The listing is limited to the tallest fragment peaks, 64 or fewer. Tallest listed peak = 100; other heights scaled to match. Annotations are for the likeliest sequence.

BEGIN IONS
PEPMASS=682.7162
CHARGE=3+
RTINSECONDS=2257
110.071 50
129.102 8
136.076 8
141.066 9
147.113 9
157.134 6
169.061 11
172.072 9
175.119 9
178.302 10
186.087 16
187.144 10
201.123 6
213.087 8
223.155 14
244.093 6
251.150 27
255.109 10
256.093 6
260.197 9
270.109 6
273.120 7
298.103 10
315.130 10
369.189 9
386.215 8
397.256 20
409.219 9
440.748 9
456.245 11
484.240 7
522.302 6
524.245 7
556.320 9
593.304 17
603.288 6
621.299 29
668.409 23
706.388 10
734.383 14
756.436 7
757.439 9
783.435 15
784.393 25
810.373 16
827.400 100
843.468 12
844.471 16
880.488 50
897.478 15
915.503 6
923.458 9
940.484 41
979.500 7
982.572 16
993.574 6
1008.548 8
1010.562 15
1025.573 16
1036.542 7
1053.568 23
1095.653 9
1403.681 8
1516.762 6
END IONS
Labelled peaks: 827.400 b7, 880.488 y8, 110.071 immonium H, 940.484 b8, 621.299 int(PDTGLH), 251.150 int(LH), 668.409 y6, 1053.568 b9, 397.256 y3, 810.373 b7-17, 1025.573 a9, 783.435 y7, 223.155 int(LH-28), 147.113 y1, 260.197 y2, 409.219 int(TGLH), 923.458 b8-17, 440.748 y8^2, 213.087 int(PD), 129.102 y1-18, 1036.542 b9-17, 484.240 int(PDTGL), 993.574 y9
Best hit: RPK[Carbamyl]EGTDLLLPDTGLHLK
Est. probability: 90%
Share of listed intensity explained: 56% | Backbone bonds with an ion: 9 of 17 | Neutral mass: 2045.127 Da

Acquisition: The sample is from Scylla paramamosain. Proteins were proteolysed with trypsin. Recorded with HCD fragmentation (instrument: Orbitrap Fusion Lumos).